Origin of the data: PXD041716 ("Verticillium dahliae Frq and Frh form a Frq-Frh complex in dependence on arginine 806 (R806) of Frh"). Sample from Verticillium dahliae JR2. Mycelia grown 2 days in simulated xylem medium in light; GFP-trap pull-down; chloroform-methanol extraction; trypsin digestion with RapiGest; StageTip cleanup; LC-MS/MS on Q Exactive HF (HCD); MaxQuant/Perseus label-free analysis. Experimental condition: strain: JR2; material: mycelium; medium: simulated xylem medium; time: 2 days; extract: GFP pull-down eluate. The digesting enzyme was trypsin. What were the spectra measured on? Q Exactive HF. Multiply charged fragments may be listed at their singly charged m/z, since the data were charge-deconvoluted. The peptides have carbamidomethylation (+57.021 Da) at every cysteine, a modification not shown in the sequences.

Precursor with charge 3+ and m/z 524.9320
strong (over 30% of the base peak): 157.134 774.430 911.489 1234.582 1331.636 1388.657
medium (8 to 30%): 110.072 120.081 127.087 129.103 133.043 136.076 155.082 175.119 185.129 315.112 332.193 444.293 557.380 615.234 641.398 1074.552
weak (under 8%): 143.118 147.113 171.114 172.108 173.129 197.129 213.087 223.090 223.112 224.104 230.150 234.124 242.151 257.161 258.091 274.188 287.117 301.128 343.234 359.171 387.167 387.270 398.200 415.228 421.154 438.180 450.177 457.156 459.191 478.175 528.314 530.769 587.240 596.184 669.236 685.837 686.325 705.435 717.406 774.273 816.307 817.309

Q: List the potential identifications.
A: AIGPCYHGCLGIVR, very high, 99%

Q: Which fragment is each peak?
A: a_2 157.134 | y_12 1388.657 | y_8 911.489 | y_7 774.430 | y_11 1331.636 | y_10 1234.582 | y_9 1074.552 | GPC internal 315.112 | y_4 444.293 | b_2 185.129 | y_1 175.119 | imm Y 136.076 | GP-CO internal 127.087 | imm C(cam) 133.043 | imm H 110.072 | PCYHG internal 615.234 | GP internal 155.082 | y_5 557.380 | y_2 274.188 | PC internal 258.091 | y_6 717.406 | y_12-NH3++ 686.325 | IG-CO internal 143.118 | YH internal 301.128 | GPCY internal 478.175 | y_2-NH3 257.161 | b_3 242.151 | IG internal 171.114 | PCY internal 421.154 | y_3 387.270

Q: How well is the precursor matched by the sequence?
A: Calc. m/z 524.9306, error +2.6 ppm.

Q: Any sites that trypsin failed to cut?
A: None were missed.